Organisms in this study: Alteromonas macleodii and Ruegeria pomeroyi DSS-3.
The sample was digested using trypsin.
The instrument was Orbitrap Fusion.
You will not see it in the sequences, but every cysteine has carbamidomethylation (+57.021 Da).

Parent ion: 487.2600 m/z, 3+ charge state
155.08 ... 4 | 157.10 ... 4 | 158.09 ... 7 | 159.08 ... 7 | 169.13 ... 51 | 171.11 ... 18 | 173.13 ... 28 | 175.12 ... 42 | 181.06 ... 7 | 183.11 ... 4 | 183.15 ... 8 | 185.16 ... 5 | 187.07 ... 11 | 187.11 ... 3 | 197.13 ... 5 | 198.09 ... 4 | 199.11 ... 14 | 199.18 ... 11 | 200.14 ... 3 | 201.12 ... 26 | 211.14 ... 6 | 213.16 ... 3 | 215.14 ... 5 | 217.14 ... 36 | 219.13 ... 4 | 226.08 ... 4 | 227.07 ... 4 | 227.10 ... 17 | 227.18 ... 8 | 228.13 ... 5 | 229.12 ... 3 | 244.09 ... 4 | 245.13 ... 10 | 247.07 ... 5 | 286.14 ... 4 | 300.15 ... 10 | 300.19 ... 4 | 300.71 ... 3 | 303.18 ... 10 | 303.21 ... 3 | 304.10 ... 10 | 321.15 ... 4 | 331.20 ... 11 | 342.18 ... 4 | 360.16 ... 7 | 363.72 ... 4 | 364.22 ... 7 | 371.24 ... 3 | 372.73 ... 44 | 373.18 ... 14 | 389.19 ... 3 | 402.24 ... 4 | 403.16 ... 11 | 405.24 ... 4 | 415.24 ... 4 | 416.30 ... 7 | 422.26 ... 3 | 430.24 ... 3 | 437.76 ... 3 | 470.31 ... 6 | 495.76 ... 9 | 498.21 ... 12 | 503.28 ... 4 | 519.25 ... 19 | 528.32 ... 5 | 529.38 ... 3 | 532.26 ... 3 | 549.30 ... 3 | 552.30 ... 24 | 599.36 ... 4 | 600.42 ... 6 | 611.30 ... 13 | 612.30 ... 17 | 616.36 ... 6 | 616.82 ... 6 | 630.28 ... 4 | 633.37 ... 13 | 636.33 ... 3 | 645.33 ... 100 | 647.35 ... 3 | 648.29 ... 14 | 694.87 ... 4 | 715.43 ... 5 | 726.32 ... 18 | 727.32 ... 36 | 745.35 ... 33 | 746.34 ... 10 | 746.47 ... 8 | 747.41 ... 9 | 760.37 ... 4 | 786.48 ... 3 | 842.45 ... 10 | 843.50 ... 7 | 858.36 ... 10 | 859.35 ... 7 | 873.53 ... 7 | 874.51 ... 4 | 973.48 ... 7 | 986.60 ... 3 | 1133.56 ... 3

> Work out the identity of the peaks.
175.12 y1 +R
372.73 y6 2+
430.24 y7 2+ +D
495.76 y8 2+ +M
552.30 y9 2+ +L
616.82 y10 2+ +E
645.33 y11 2+ +G
694.87 y12 2+ +V
171.11 b2 +AV
228.13 b3 +G
158.09 y1-NH3
415.24 y3-NH3
528.32 y4-NH3
599.36 y5-NH3
363.72 y6-H2O 2+
364.22 y6-NH3 2+
842.45 y7-NH3
973.48 y8-NH3
636.33 y11-H2O 2+
200.14 a3
286.14 internal VGE
300.15 internal GEL
360.16 internal LMD
371.24 internal LTR

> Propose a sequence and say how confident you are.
{"AVGELMDQALTRR": 0.99}
Probable co-eluting peptide: QDPELSADALLKR, charge 3, m/z 485.93; its peaks: b2 244.09, y2 303.21, y3 416.30, y4 529.38, y5 600.42, y7 786.48, y9 986.60